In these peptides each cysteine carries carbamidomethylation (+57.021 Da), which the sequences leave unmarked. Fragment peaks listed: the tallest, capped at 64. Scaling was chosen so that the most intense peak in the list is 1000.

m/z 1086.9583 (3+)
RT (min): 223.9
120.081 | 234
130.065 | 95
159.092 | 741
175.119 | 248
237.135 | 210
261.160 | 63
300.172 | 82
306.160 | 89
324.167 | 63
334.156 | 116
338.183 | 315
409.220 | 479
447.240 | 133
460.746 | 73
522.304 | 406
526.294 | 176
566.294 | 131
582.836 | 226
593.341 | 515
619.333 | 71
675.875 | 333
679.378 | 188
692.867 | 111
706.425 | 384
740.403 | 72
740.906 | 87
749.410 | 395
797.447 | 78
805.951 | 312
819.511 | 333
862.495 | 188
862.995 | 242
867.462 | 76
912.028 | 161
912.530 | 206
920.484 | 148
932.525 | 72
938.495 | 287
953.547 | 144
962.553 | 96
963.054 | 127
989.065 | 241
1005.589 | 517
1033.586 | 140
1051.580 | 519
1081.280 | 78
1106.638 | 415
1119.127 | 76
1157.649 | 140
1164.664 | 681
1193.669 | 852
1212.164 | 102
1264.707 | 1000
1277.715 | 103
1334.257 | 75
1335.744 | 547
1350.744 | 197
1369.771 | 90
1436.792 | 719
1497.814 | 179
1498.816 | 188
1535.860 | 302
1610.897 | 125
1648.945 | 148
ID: VHSLEISTAIIWFILVTAASTWLLALAYR, firm
Modifications: none
Intensity explained: 94%
Cleavages seen: 25 of 28
Source protein: Translocon-associated protein subunit gamma (100101160, Q2F5K1)
Location: 50-78
Taxon: Bombyx mori
Neutral mass: 3257.853 Da
Identified fragments:
m/z 175.119: y1
m/z 338.183: y2
m/z 409.220: y3
m/z 522.304: y4
m/z 593.341: y5
m/z 706.425: y6
m/z 819.511: y7
m/z 1005.589: y8
m/z 1106.638: y9
m/z 1193.669: y10
m/z 1264.707: y11
m/z 1335.744: y12
m/z 1436.792: y13
m/z 1535.860: y14
m/z 1648.945: y15
m/z 237.135: b2
m/z 324.167: b3
m/z 566.294: b5
m/z 679.378: b6
m/z 867.462: b8
m/z 938.495: b9
m/z 1051.580: b10
m/z 526.294: b10++
m/z 1164.664: b11
m/z 582.836: b11++
m/z 1350.744: b12
m/z 675.875: b12++
m/z 1497.814: b13
m/z 749.410: b13++
m/z 1610.897: b14
m/z 805.951: b14++
m/z 862.495: b15++
m/z 912.028: b16++
m/z 962.553: b17++
m/z 1033.586: b19++
m/z 306.160: b3-H2O
m/z 920.484: b9-H2O
m/z 460.746: b9-H2O++
m/z 740.403: b13-H2O++
m/z 953.547: b17-H2O++
m/z 989.065: b18-H2O++
m/z 1081.280: precursor-NH3+++
m/z 261.160: int. FI
m/z 300.172: int. IW
m/z 334.156: int. WF
m/z 447.240: int. IWF
m/z 120.081: imm. F
m/z 159.092: imm. W
m/z 740.906: b13-H2O++ isotope
m/z 862.995: b15++ isotope
m/z 912.530: b16++ isotope
m/z 963.054: b17++ isotope
m/z 1498.816: b13 isotope

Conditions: In terms of species, the sample is from Bombyx mori. Sample details: extract: HILIC glycopeptide enrichment, trypsin in-solution digest. Enzyme used for proteolysis: trypsin. Instrument: Q Exactive HF; fragmentation: HCD.